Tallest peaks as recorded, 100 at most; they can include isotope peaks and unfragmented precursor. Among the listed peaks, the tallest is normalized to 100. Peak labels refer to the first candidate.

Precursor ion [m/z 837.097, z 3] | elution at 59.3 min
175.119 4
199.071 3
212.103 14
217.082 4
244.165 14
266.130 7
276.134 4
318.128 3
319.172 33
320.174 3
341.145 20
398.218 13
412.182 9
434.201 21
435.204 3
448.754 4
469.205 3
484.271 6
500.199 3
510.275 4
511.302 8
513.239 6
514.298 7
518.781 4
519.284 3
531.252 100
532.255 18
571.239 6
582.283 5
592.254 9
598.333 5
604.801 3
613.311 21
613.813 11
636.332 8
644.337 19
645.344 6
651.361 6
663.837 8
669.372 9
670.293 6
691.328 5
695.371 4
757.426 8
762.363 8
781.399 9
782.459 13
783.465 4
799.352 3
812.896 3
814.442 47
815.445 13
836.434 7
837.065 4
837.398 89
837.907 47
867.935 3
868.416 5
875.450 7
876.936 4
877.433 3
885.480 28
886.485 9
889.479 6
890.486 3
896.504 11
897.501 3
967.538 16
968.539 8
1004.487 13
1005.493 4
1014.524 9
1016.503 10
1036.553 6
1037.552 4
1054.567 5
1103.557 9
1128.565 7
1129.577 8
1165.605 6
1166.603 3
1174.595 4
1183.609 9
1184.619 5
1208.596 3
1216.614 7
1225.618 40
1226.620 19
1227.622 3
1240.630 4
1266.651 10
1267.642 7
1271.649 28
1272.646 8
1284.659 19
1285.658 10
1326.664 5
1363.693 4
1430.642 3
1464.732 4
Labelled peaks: 175.119 -> y1, 199.071 -> int(SE-H2O), 212.103 -> int(PN), 217.082 -> int(SE), 266.130 -> y5^2+, 318.128 -> int(SET), 319.172 -> y3, 320.174 -> y3 iso1, 341.145 -> int(PNE), 398.218 -> b3, 412.182 -> int(PNEA), 434.201 -> y4, 435.204 -> y4 iso1, 448.754 -> b8^2+, 469.205 -> int(PNEAG), 484.271 -> b9^2+, 511.302 -> b4, 513.239 -> y5-H2O, 518.781 -> b10-H2O^2+, 519.284 -> b10-H2O^2+ iso1, 531.252 -> y5, 532.255 -> y5 iso1, 598.333 -> b5, 604.801 -> y12-NH3^2+, 613.311 -> y12^2+, 613.813 -> y12^2+ iso1, 644.337 -> y6, 645.344 -> y6 iso1, 651.361 -> b6-H2O, 663.837 -> y13^2+, 669.372 -> b6, 757.426 -> y7, 782.459 -> b7, 783.465 -> b7 iso1, 812.896 -> b15^2+, 814.442 -> y8, 815.445 -> y8 iso1, 868.416 -> b17-NH3^2+, 876.936 -> b17^2+, 877.433 -> b17^2+ iso1, 885.480 -> y9, 886.485 -> y9 iso1, 896.504 -> b8, 897.501 -> b8 iso1, 967.538 -> b9, 968.539 -> b9 iso1, 1014.524 -> y10, 1036.553 -> b10-H2O, 1037.552 -> b10-H2O iso1, 1054.567 -> b10, 1128.565 -> y11, 1129.577 -> y11 iso1, 1165.605 -> b11-H2O, 1166.603 -> b11-H2O iso1, 1183.609 -> b11, 1184.619 -> b11 iso1, 1208.596 -> y12-NH3, 1225.618 -> y12, 1226.620 -> y12 iso1, 1227.622 -> y12 iso2, 1266.651 -> b12-H2O, 1284.659 -> b12, 1285.658 -> b12 iso1, 1326.664 -> y13, 1363.693 -> b13-H2O
Interpretation: FIHLSALNASETPNEAGLLPN(deam)GSR
Chance of being right: 99%
Also possible: none
PTMs: deamidation on N21; Chemical formula: C109H173N31O37; Bonds covered: 20 of 23; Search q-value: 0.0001; Protein: NADH dehydrogenase [ubiquinone] 1 alpha subcomplex subunit 9, mitochondrial (PSYICH_LOCUS11014, A0A9P0GI26); Neutral mass: 2508.269 Da; Residues the ladder does not order: F1-H3, G22-S23

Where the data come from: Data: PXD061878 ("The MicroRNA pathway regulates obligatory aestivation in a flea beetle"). The specimen is from Psylliodes chrysocephalus. Protein cleavage by trypsin. Note that the data were acquired on Q Exactive with HCD fragmentation.